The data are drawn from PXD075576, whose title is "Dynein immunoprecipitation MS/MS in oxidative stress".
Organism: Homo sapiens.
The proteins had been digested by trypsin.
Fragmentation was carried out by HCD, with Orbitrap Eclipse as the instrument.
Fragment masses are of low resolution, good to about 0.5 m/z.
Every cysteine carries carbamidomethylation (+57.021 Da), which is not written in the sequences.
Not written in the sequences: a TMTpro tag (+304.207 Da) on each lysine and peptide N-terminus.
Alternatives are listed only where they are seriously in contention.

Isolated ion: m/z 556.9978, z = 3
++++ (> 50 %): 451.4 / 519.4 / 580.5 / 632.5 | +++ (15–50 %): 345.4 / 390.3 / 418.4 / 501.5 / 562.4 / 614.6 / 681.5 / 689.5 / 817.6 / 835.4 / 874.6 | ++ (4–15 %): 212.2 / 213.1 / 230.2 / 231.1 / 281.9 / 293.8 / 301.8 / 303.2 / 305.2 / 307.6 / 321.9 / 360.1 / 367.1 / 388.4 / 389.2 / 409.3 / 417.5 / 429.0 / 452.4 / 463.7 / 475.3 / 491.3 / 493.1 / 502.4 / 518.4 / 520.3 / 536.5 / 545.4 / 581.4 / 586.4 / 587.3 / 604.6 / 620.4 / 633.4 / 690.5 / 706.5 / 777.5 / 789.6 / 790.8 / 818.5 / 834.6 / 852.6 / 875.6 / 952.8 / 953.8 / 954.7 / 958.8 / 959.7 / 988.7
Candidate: ITIGQGNTEK - near certain
Mods: only the fixed ones
Elemental formula: C60[13C]14H127N15[15N]4O23
Theoretical neutral mass: 1667.9703 Da
Error: +0.7 ppm
Intensity explained: 72%
Cleavages seen: 8 of 9
Precursor neutral mass: 1667.972 Da
Order not fixed by the main ion series: T2-I3
Peak labels: 345.4 b4++, 390.3 a1, 409.3 b5++, 418.4 b1, 429.0 b6-H2O++, 451.4 y1, 452.4 y1 M+1, 501.5 b2-H2O, 502.4 b2-H2O M+1, 519.4 b2 or y7++, 536.5 b8-H2O++, 545.4 b8++, 562.4 y2-H2O, 580.5 y2, 581.4 y2 M+1, 604.6 a3, 614.6 b3-H2O, 632.5 b3, 633.4 b3 M+1, 681.5 y3, 689.5 b4, 690.5 b4 M+1, 777.5 y4-H2O, 817.6 b5, 818.5 b5 M+1, 834.6 y5-H2O, 852.6 y5, 874.6 b6, 875.6 b6 M+1, 988.7 b7